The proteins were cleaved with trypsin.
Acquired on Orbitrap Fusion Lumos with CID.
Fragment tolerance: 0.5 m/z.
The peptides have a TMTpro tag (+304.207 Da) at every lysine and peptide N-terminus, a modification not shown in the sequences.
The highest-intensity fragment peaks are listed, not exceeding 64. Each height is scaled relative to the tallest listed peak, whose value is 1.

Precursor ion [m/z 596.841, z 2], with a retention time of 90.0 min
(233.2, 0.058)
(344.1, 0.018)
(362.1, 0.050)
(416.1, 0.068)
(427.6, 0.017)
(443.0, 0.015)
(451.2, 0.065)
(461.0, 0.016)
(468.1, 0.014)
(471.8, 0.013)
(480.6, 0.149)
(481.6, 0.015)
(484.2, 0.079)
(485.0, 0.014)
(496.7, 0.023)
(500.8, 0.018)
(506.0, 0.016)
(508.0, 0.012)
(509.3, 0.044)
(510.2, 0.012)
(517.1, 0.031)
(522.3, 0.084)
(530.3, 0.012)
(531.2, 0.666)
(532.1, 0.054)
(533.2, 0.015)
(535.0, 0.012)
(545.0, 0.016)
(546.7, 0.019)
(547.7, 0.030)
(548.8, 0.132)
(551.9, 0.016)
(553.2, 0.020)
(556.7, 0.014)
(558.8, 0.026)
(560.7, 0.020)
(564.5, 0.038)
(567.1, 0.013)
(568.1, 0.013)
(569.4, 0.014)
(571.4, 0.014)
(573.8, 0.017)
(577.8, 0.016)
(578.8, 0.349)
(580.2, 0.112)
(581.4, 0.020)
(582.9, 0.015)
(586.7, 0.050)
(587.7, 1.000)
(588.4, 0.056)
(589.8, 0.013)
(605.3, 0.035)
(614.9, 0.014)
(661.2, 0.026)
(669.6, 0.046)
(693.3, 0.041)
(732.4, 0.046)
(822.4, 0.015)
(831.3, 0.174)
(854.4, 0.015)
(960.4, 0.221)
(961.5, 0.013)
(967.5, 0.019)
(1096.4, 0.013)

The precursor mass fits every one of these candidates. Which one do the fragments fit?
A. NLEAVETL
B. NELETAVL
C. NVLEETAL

Option A: NLEAVETL.

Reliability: strong, 95%
Labelled peaks: 233.2 (y2); 362.1 (y3); 587.7 (parent-H2O++); 732.4 (b4); 831.3 (b5); 960.4 (b6); 961.5 (b6 isotope)